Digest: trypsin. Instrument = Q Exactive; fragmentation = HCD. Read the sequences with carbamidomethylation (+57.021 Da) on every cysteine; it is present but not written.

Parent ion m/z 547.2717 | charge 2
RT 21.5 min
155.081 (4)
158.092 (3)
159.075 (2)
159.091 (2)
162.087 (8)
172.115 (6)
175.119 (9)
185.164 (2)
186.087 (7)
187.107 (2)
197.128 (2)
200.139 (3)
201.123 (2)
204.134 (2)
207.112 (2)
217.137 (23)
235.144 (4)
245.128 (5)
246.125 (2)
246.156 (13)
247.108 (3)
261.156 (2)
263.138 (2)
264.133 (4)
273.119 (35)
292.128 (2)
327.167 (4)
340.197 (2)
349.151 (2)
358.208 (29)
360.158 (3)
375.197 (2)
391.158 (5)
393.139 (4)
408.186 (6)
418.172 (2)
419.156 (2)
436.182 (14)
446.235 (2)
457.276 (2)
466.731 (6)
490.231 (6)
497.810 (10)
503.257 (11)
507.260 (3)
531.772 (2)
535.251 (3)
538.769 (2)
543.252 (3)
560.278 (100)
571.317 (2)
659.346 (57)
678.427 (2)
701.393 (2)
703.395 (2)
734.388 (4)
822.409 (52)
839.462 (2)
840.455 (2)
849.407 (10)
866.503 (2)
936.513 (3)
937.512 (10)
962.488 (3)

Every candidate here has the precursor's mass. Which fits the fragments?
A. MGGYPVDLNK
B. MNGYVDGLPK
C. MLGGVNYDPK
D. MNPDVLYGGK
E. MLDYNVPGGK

MLDYNVPGGK (E). Counting the matched b and y ions gives 2 for A, 1 for B, 3 for C, 3 for D and 10 for E.

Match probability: 99%
Fragment ions: 187.11 y2-NH3; 204.13 y2; 217.14 a2; 245.13 b2; 261.16 y3; 340.20 y4-H2O; 358.21 y4; 360.16 b3; 457.28 y5; 571.32 y6; 734.39 y7; 849.41 y8; 962.49 y9